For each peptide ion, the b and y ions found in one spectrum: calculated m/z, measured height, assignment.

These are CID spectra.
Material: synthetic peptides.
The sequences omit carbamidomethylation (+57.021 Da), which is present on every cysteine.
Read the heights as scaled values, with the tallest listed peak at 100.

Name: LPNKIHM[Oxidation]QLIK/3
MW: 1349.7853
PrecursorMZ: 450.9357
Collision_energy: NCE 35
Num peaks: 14
147.1128 2 y1+
211.1441 3 b2+
352.2161 3 b6++
393.2206 4 y6++
425.7338 1 b7++
489.7631 2 b8++
501.3395 1 y4+
513.8101 4 y8++
546.3051 14 b9++
570.8315 26 y9++
602.8472 22 b10++
619.3579 100 y10++
648.3749 4 y5+
785.4338 2 y6+

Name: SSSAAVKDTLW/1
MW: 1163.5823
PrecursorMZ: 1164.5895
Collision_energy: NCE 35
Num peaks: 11
404.1776 3 b5+
503.2460 13 b6+
631.3409 6 b7+
662.3508 30 y5+
746.3679 24 b8+
761.4192 11 y6+
832.4564 5 y7+
847.4156 26 b9+
903.4935 4 y8+
960.4996 100 b10+
990.5255 6 y9+

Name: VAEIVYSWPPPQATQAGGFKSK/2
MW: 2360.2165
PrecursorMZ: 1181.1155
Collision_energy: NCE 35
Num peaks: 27
413.2395 2 b4+
512.3079 2 b5+
623.3511 1 y6+
675.3712 2 b6+
694.3882 1 y7+
707.3779 2 y14++
762.4033 1 b7+
800.4175 1 y15++
822.4468 2 y8+
843.9335 1 y16++
923.4945 3 y9+
925.4652 3 y17++
948.4825 5 b8+
974.9995 2 y18++
994.5316 3 y10+
1031.5415 3 y19++
1064.5468 3 b20++
1108.0627 2 b21++
1131.5813 2 y21++
1142.5880 1 b10+
1219.6429 4 y12+
1316.6957 12 y13+
1413.7485 100 y14+
1539.7842 2 b14+
1599.8278 6 y15+
1686.8599 5 y16+
1849.9232 3 y17+

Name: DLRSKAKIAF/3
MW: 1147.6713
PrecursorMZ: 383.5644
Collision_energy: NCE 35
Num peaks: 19
166.0863 48 y1+
229.1183 3 b2+
237.1234 7 y2+
275.1734 5 y5++
300.6768 5 b5++
336.1954 3 b6++
339.2209 17 y6++
350.2074 2 y3+
385.2194 2 b3+
400.2429 15 b7++
456.7849 13 b8++
460.7874 30 y8++
472.2514 5 b4+
478.3024 23 y4+
492.3035 100 b9++
517.3295 3 y9++
549.3395 28 y5+
600.3464 7 b5+
671.3835 2 b6+

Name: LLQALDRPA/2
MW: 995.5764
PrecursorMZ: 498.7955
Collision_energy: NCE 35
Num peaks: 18
187.1077 24 y2+
227.1754 22 b2+
286.1635 7 y5++
343.2088 17 y3+
355.2340 27 b3+
385.7114 100 y7++
405.7452 4 b7++
426.2711 28 b4+
442.2534 10 y8++
454.2716 12 b8++
458.2358 70 y4+
539.3552 40 b5+
571.3198 45 y5+
642.3569 71 y6+
654.3821 9 b6+
770.4155 53 y7+
810.4832 57 b7+
883.4996 2 y8+

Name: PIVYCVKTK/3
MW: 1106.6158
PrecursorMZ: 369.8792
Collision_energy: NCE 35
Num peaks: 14
211.1441 11 b2+
248.1605 3 y2+
310.2125 3 b3+
318.1809 2 y5++
376.2554 3 y3+
399.7126 9 y6++
449.2468 100 y7++
473.2758 2 b4+
475.3239 6 y4+
481.2624 1 b8++
505.7888 16 y8++
633.3065 2 b5+
635.3545 13 y5+
798.4178 6 y6+

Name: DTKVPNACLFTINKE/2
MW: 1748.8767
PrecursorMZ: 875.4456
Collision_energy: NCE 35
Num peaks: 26
276.1554 1 y2+
345.1768 4 b3+
390.1983 4 y3+
444.2453 26 b4+
503.2824 2 y4+
604.3301 6 y5+
605.3002 2 y10++
653.8267 3 y11++
655.3409 2 b6+
703.3608 6 y12++
726.3781 3 b7+
751.3985 8 y6+
767.4083 9 y13++
801.9191 14 b14++
817.9322 76 y14++
864.4825 3 y7+
999.4928 4 b9+
1024.5132 5 y8+
1095.5503 3 y9+
1146.5612 6 b10+
1209.5933 2 y10+
1247.6089 4 b11+
1306.6460 100 y11+
1360.6930 7 b12+
1405.7144 10 y12+
1474.7358 3 b13+

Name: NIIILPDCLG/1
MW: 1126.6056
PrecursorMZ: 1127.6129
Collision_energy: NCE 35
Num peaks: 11
341.2183 5 b3+
349.1540 3 y3+
454.3024 12 b4+
561.2337 100 y5+
567.3865 13 b5+
664.4392 2 b6+
674.3178 60 y6+
787.4019 15 y7+
900.4859 9 y8+
939.4968 15 b8+
1052.5809 40 b9+

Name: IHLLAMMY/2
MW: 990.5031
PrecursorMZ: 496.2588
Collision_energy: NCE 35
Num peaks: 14
182.0812 43 y1+
251.1503 1 b2+
313.1216 26 y2+
364.2343 2 b3+
405.7219 18 b7++
439.7168 1 y7++
444.1621 9 y3+
477.3184 10 b4+
515.1993 4 y4+
548.3555 9 b5+
628.2833 2 y5+
679.3960 36 b6+
741.3674 2 y6+
810.4365 100 b7+

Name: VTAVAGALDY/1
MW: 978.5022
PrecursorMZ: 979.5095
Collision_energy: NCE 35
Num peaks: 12
371.2289 2 b4+
410.1922 2 y3+
442.2660 7 b5+
481.2293 5 y4+
499.2875 5 b6+
538.2507 8 y5+
570.3246 47 b7+
609.2878 35 y6+
683.4086 81 b8+
708.3563 16 y7+
779.3934 10 y8+
798.4356 100 b9+

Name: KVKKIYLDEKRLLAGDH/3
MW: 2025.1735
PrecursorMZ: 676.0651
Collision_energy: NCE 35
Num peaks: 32
228.1707 3 b2+
328.1252 3 y3+
356.2656 5 b3+
380.7576 1 b6++
399.1623 4 y4+
455.2669 11 y8++
484.3606 4 b4+
512.2463 2 y5+
519.7881 23 y9++
577.3016 2 y10++
597.4446 4 b5+
625.3304 14 y6+
633.8437 16 y11++
701.4324 2 b11++
715.3754 12 y12++
757.9745 1 b12++
760.5080 1 b6+
771.9174 23 y13++
781.4315 2 y7+
814.5165 12 b13++
835.9648 34 y14++
850.0351 11 b14++
873.5920 2 b7+
878.5458 6 b15++
900.0123 35 y15++
909.5265 2 y8+
936.0593 100 b16++
949.5466 21 y16++
988.6190 16 b8+
1038.5691 1 y9+
1117.6616 8 b9+
1153.5961 1 y10+

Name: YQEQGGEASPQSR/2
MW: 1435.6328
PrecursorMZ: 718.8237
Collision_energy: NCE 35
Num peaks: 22
262.1510 2 y2+
292.1292 25 b2+
390.2096 1 y3+
421.1718 14 b3+
487.2623 100 y4+
549.2303 10 b4+
573.2627 6 y11++
574.2944 64 y5+
606.2518 5 b5+
637.2920 4 y12++
645.3315 43 y6+
663.2733 3 b6+
774.3741 16 y7+
792.3159 14 b7+
831.3955 19 y8+
863.3530 22 b8+
888.4170 62 y9+
950.3850 35 b9+
1016.4756 32 y10+
1145.5182 50 y11+
1175.4963 4 b11+
1262.5284 2 b12+

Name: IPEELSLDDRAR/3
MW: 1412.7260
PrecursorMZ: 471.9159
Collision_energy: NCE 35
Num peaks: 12
175.1190 1 y1+
201.6322 4 y3++
211.1441 3 b2+
246.1561 1 y2+
259.1457 37 y4++
402.2572 1 y3+
416.7172 6 y7++
537.7805 7 y9++
582.3134 3 b5+
602.3018 37 y10++
650.8282 100 y11++
897.4564 7 b8+

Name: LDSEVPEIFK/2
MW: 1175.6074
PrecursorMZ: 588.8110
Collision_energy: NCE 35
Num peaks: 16
229.1183 13 b2+
294.1812 4 y2+
316.1503 6 b3+
407.2653 2 y3+
431.2395 6 y7++
445.1929 7 b4+
474.7555 12 y8++
536.3079 1 y4+
544.2613 29 b5+
633.3607 100 y5+
732.4291 39 y6+
861.4716 8 y7+
883.4407 4 b8+
948.5037 43 y8+
1030.5092 2 b9+
1063.5306 4 y9+